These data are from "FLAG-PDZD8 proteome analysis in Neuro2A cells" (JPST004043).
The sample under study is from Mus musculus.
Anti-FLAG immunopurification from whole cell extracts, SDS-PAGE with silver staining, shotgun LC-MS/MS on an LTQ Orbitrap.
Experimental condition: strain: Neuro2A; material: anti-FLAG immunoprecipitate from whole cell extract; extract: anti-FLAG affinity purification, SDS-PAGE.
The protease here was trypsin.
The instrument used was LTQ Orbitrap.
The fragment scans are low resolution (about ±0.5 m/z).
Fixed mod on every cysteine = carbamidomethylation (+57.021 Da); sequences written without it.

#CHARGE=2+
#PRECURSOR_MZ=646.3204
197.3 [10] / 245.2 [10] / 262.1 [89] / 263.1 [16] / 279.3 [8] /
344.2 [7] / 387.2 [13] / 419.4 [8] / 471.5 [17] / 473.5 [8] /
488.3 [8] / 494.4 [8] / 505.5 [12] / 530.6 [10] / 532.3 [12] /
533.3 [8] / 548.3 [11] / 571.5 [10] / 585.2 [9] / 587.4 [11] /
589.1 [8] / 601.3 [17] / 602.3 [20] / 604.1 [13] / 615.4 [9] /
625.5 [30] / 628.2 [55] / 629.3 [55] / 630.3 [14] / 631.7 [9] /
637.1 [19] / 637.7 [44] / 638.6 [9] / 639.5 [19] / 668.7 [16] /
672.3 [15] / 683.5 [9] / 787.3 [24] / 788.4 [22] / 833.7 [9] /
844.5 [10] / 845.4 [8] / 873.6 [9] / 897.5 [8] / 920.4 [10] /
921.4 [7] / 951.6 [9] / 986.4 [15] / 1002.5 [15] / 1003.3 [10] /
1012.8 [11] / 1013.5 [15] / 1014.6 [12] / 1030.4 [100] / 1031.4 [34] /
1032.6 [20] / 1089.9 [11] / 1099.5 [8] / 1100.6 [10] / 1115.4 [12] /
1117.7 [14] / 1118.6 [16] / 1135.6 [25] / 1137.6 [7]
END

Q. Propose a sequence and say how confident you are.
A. RSGATGGLSGGESR, very strong

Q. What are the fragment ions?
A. [(262.1, "y2"), (473.5, "b5"), (488.3, "y5-NH3"), (587.4, "b7"), (637.1, "precursor-H2O²⁺"), (787.3, "b9"), (844.5, "b10"), (920.4, "y10"), (921.4, "y10+i"), (1013.5, "b12-NH3"), (1014.6, "b12-NH3+i"), (1030.4, "b12"), (1031.4, "b12+i"), (1099.5, "b13-H2O"), (1135.6, "y13")]

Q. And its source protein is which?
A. Centromere protein V (Cenpv, Q9CXS4), residues 17 to 30.